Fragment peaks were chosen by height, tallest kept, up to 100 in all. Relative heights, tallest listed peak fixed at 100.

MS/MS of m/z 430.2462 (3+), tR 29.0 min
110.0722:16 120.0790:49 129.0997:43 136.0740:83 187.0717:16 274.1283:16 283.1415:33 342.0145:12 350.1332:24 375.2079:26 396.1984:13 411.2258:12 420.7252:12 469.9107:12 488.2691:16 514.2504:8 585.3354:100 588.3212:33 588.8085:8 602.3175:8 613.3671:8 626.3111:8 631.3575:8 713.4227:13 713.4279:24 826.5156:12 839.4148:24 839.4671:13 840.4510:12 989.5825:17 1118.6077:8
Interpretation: LGEYLKPLAER
Probability correct: 0.99
Could also be: none found
Chemical formula: C59H97N15O17
Mass error: -1.5 ppm
Explained intensity: 48%
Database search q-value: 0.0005
Species: Escherichia coli
Precursor neutral mass: 1287.717 Da
Fragment annotation:
ion	m/z
Y immonium	136.0740
internal-GE	187.0717
internal-GEY	350.1332
internal-PLAE	411.2258
y5	585.3354
y10++	588.3212
y6	713.4279
y7	826.5156
y8	989.5825
y9	1118.6077

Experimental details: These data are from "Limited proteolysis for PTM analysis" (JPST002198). The peptides result from digestion with trypsin. Data acquired on TripleTOF 5600.